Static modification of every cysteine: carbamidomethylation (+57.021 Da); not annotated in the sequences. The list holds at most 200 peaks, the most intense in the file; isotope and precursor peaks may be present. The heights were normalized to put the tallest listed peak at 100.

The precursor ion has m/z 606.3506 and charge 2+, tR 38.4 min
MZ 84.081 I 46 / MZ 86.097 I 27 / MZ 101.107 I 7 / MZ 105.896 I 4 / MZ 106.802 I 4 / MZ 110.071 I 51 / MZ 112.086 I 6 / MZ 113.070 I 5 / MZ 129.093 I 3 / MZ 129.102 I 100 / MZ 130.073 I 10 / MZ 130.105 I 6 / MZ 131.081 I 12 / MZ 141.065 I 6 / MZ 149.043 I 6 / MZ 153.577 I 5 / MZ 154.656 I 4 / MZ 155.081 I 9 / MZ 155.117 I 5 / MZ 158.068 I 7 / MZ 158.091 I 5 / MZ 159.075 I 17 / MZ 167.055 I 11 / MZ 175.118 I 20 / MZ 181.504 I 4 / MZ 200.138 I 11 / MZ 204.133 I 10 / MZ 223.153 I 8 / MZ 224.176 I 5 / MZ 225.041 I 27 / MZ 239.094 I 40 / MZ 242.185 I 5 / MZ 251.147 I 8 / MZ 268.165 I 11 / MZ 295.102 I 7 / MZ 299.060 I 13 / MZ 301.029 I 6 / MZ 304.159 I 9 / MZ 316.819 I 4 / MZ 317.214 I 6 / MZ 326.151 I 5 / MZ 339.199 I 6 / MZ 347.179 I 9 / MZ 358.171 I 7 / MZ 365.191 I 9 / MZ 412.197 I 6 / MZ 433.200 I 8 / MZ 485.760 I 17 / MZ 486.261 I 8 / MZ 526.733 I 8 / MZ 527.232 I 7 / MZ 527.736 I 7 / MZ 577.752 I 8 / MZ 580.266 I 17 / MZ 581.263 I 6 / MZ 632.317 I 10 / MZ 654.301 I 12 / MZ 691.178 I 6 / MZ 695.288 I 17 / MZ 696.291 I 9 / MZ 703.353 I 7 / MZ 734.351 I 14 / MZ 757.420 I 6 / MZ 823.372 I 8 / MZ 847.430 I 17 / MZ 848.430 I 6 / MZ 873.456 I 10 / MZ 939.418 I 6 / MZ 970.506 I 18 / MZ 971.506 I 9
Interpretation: KLPGIAAEDIGK - 99%
Modified residues: none; Elemental formula: C54H94N14O17; Calculated mass: 1210.6921 Da; Intensity explained: 35%; Taxon: Nitrospira moscoviensis; Residues the ladder does not order: K1-L2, G4-I5, A7-D9, G11-K12
Ion assignments:
84.081	imm K-17
86.097	imm L/I
101.107	a1
129.102	y1-18
130.105	y1-18 M+1
204.133	y2
224.176	b2-18
242.185	b2
317.214	y3
485.760	y10^2+
486.261	y10^2+ M+1
632.317	y6
703.353	y7
873.456	y9
970.506	y10
971.506	y10 M+1

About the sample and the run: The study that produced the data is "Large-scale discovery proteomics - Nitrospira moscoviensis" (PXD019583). The sample material stems from Nitrospira moscoviensis. The sample: run type: fraction series; strain: M-1; genome: NZ_CP011801.1; material: cells; medium: NOB mineral salts medium with nitrite; setting: membrane bioreactor, steady state; extract: soluble protein fraction, high pH reversed-phase fractionated; fraction: high pH fraction 8. The digest was prepared with trypsin. Instrument = Q Exactive.